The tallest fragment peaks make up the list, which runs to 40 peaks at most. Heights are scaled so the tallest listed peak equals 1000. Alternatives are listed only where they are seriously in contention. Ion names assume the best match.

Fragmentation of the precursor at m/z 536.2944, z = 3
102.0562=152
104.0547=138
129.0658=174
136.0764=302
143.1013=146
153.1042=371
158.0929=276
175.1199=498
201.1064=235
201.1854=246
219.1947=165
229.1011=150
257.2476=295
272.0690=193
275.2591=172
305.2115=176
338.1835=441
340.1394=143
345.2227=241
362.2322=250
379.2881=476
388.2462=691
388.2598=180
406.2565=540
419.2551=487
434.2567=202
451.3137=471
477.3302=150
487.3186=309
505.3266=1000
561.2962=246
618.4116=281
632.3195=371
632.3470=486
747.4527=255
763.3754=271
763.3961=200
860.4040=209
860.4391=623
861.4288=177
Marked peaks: [(102.0562, "Imm-E"), (104.0547, "Imm-M"), (158.0929, "y1-NH3"), (175.1199, "y1"), (201.1064, "int PM-CO"), (229.1011, "int PM"), (305.2115, "whole tag"), (345.2227, "y3"), (406.2565, "b1"), (477.3302, "a2"), (487.3186, "b2-H2O"), (505.3266, "b2"), (561.2962, "y5"), (618.4116, "b3"), (747.4527, "b4"), (763.3754, "y7"), (860.4391, "y8")]
Candidate sequences:
1. [iTRAQ8plex]-TVIEPMASEGLR, probability 0.99
Chemical formula: C62[13C]7H119N18[15N]O22S
Theoretical neutral mass: 1605.8703 Da
Mass error: -5.5 ppm
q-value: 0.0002
Protein: Calcium-transporting ATPase (ATP2B1, A0ABI7X7K9)
Location: 635-646
Stretches of unproven order: M6-A7, S8-E9, G10-L11

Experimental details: Species sampled: Felis catus. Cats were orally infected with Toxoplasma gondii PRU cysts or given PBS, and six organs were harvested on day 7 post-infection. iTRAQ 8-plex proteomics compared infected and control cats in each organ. The sample: time: 7 days post-infection. Digestion protease: trypsin. Spectra from TripleTOF 5600.